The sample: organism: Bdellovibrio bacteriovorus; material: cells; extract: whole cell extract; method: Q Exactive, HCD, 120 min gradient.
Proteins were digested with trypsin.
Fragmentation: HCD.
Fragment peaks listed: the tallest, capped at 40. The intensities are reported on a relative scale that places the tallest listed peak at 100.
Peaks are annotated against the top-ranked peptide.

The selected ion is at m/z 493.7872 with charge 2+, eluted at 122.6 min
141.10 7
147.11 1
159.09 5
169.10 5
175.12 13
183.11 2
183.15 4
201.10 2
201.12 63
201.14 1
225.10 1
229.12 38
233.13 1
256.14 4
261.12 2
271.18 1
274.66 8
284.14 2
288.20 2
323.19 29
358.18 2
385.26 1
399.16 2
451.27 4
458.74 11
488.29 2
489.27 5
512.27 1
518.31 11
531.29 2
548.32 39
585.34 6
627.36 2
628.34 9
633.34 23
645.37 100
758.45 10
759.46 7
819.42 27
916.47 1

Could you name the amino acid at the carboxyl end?
The residue is arginine (R).

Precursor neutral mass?
First m/z − 1.00728, then × 2: 985.560 Da.

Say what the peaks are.
175.12 (y(1) +R), 288.20 (y(2) +L), 451.27 (y(3) +Y), 548.32 (y(4) +P), 274.66 (y(4)^2), 645.37 (y(5) +P), 323.19 (y(5)^2), 758.45 (y(6) +L), 229.12 (b(2) +DL), 271.18 (y(2)-NH3), 531.29 (y(4)-NH3), 628.34 (y(5)-NH3), 201.12 (a(2)), 233.13 (internal PY-CO), 261.12 (internal PY), 358.18 (internal PPY)

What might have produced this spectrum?
DLLPPYLR
Match confidence: very strong, 99%
Another precursor seems to contribute: APWDMVLR (2+), giving 169.10 (b(2)), 518.31 (y(4)), 633.34 (y(5)), 819.42 (y(6)), 916.47 (y(7))